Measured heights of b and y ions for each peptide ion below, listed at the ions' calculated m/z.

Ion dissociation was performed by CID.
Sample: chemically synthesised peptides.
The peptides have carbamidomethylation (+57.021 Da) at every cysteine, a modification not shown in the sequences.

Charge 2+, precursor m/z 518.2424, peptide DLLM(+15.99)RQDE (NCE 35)
'148.060' '20' = y1
'229.118' '400' = b2
'263.087' '220' = y2
'342.202' '200' = b3
'387.202' '50' = b6^2+
'391.146' '70' = y3
'404.187' '1000' = y6^2+
'444.716' '630' = b7^2+
'460.729' '150' = y7^2+
'489.238' '370' = b4
'547.247' '380' = y4
'645.339' '140' = b5
'694.282' '850' = y5
'773.397' '520' = b6
'807.367' '700' = y6
'888.424' '380' = b7

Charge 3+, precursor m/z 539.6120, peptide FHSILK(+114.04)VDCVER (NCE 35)
'175.119' '70' = y1
'202.119' '20' = y3^2+
'243.129' '70' = b4^2+
'282.134' '30' = y4^2+
'285.135' '520' = b2
'304.162' '120' = y2
'339.647' '70' = y5^2+
'372.167' '70' = b3
'389.182' '110' = y6^2+
'403.230' '160' = y3
'420.740' '330' = b6^2+
'470.274' '230' = b7^2+
'485.251' '90' = b4
'510.251' '390' = y7^2+
'527.788' '670' = b8^2+
'563.261' '500' = y4
'566.793' '270' = y8^2+
'598.335' '390' = b5
'607.803' '50' = b9^2+
'623.335' '160' = y9^2+
'657.337' '120' = b10^2+
'666.851' '1000' = y10^2+
'678.288' '970' = y5
'721.858' '40' = b11^2+
'735.380' '60' = y11^2+
'777.356' '520' = y6
'840.473' '90' = b6
'939.541' '20' = b7
'1019.494' '40' = y7
'1132.578' '10' = y8

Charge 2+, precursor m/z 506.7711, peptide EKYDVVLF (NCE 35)
'166.086' '833' = y1
'258.145' '21' = b2
'279.170' '1000' = y2
'367.690' '42' = b6^2+
'378.239' '292' = y3
'421.208' '42' = b3
'424.232' '375' = b7^2+
'442.250' '42' = y7^2+
'477.307' '104' = y4
'536.235' '21' = b4
'635.304' '208' = b5
'734.372' '458' = b6
'755.397' '104' = y6
'847.456' '708' = b7

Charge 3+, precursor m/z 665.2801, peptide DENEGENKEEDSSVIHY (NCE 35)
'216.616' '60' = y3^2+
'245.077' '150' = b2
'319.140' '120' = y2
'353.182' '20' = y6^2+
'359.120' '50' = b3
'432.224' '220' = y3
'458.686' '10' = b8^2+
'475.217' '30' = y8^2+
'488.162' '160' = b4
'523.207' '190' = b9^2+
'531.293' '230' = y4
'539.738' '40' = y9^2+
'545.184' '20' = b5
'587.728' '260' = b10^2+
'603.786' '90' = y10^2+
'618.325' '300' = y5
'645.242' '330' = b11^2+
'674.226' '30' = b6
'688.758' '190' = b12^2+
'705.357' '310' = y6
'725.328' '90' = y12^2+
'732.274' '110' = b13^2+
'753.839' '870' = y13^2+
'781.808' '100' = b14^2+
'788.269' '30' = b7
'818.360' '270' = y14^2+
'820.384' '460' = y7
'838.350' '30' = b15^2+
'875.382' '1000' = y15^2+
'906.880' '210' = b16^2+
'916.364' '40' = b8
'949.426' '180' = y8
'1045.407' '100' = b9
'1078.469' '50' = y9
'1174.449' '20' = b10